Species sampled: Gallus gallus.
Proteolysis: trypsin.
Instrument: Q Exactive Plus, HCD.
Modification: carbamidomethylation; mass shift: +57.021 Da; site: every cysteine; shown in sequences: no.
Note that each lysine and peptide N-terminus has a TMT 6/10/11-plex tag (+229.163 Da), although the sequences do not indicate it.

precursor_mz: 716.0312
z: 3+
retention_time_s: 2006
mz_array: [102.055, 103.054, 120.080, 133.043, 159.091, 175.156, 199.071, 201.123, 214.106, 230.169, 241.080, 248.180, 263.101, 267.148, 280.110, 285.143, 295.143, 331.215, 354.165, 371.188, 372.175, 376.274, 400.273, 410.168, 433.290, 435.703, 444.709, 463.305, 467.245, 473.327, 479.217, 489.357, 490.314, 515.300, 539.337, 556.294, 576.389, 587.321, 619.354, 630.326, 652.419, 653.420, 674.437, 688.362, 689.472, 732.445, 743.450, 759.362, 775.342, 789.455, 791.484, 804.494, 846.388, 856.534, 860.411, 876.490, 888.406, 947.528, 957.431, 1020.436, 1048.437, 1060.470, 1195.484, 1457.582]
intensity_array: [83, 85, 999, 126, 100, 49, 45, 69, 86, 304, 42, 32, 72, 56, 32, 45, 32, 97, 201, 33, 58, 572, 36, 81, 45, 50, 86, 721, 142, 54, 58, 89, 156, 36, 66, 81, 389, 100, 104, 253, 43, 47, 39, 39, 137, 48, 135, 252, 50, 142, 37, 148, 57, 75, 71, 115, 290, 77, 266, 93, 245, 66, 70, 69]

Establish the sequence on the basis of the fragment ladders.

The precursor is at m/z 716.0312, its charge is 3+, and its neutral mass is 2145.072 Da.

y ladder as read from the C-terminus, with water plus a proton (19.018) as the base:
y1 376.274: +357.256 = K(+229.16)
y2 463.305: +87.031 = S
y3 576.389: +113.084 = L/I
y4 689.472: +113.083 = L/I
y5 804.494: +115.022 = D
Step from the last y ion to MH+: 1341.59 = an unassigned stretch

From a start of one proton (1.007), the b ions read from the N-terminal end:
b1 331.215: +330.208 = T with the terminal +229.16
b3 515.300: +184.085 = maybe P + S; order not shown
b4 630.326: +115.026 = D
b5 759.362: +129.036 = E
b6 888.406: +129.044 = E
b7 1048.437: +160.031 = C(+57.02)
b? 1457.582: +409.145 = an unassigned stretch

From b 1048.437, y 804.494 and the neutral mass: 294.16 = maybe F + F

That gives T{184.085}DEEC{294.16}DLLSK; these steps do not settle the rest. L = Leu or Ile.

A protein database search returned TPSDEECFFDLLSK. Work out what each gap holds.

Gap 184.085 -> PS (184.085)
Gap 294.16 -> FF (294.137)
The whole peptide comes to 2145.071 Da, against 2145.072 measured.

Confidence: 99%
Assigned peaks:
376.27: y1 +K
463.31: y2 +S
576.39: y3 +L
689.47: y4 +L
804.49: y5 +D
331.22: b1 +T
515.30: b3 +PS
630.33: b4 +D
759.36: b5 +E
888.41: b6 +E
1048.44: b7 +C
1457.58: b10 +FFD
400.27: a2
860.41: a6
201.12: internal LS
263.10: internal FD
267.15: internal FF-CO
295.14: internal FF
410.17: internal FFD
102.06: immonium E
120.08: immonium F
133.04: immonium C(cam)
230.17: whole tag